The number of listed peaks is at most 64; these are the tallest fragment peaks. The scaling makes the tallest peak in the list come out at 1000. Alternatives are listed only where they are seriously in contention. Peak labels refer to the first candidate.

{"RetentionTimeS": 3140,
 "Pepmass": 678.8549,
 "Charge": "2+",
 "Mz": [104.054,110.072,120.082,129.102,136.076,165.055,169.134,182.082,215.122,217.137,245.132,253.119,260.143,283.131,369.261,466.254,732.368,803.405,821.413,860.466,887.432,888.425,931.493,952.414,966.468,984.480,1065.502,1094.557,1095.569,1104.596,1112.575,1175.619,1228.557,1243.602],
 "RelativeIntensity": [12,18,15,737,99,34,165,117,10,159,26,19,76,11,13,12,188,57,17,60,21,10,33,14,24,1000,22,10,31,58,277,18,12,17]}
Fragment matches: imm. M (104.054); imm. Y (136.076); y1 (182.082); a2 (217.137); b2 (245.132); y2 (253.119); int(MK) (260.143); int(PSRLYD) (732.368); y7 (887.432); y8-H2O (966.468); y8 (984.480); y9-H2O (1094.557); b9 (1104.596); y9 (1112.575); b10 (1175.619); y10 (1243.602)
Top hit: LMKPSRLYDAY
ID confidence: confident, 99%
Other contenders: none
Calculated mass: 1355.6908 Da
Intensity explained: 63%
Protein's organism: Homo sapiens
Neutral mass: 1355.695 Da

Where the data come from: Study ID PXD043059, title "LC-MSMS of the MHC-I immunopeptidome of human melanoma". Taxon: Homo sapiens. Conditions of this sample: extract: MHC class I immunoprecipitated peptides. Enzyme: none (no digestion step). Analysis was carried out on orbitrap.